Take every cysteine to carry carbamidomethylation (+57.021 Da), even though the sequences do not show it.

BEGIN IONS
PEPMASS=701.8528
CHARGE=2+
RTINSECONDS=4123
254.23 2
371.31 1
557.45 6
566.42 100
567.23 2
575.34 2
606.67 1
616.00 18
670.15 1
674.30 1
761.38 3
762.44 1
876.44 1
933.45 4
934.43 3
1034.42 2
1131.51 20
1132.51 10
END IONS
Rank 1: ATVPTGDWSNQVK
Est. probability: 99%
PTMs: none
Theoretical neutral mass: 1401.6888 Da
Intensity explained: 93%
Bonds covered: 7 of 12
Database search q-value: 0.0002
Source protein: [Pyruvate dehydrogenase (acetyl-transferring)] kinase, mitochondrial (Pdk, P91622)
Position in protein: 389-401
Observed mass: 1401.691 Da
Residues the ladder does not order: A1-T2, S9-K13
Ions assigned: 254.23 b3-H2O | 566.42 y10++ | 575.34 y5 | 616.00 y11++ | 761.38 y6 | 762.44 y6 13C | 876.44 y7 | 933.45 y8 | 934.43 y8 13C | 1034.42 y9 | 1131.51 y10 | 1132.51 y10 13C

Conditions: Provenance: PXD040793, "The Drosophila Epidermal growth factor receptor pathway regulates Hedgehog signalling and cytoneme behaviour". Sample source (organism): Drosophila melanogaster. Conditions of this sample: material: whole larvae; genotype: act-Gal4, Gal80ts > UAS-Ihog-RFP; treatment: RFP-Trap pull-down of Ihog-RFP; time: 18 h transgene expression; extract: RFP-Trap immunoprecipitate. The protease used was trypsin. Acquired on LTQ Orbitrap Velos with CID. Fragment tolerance: 0.5 m/z.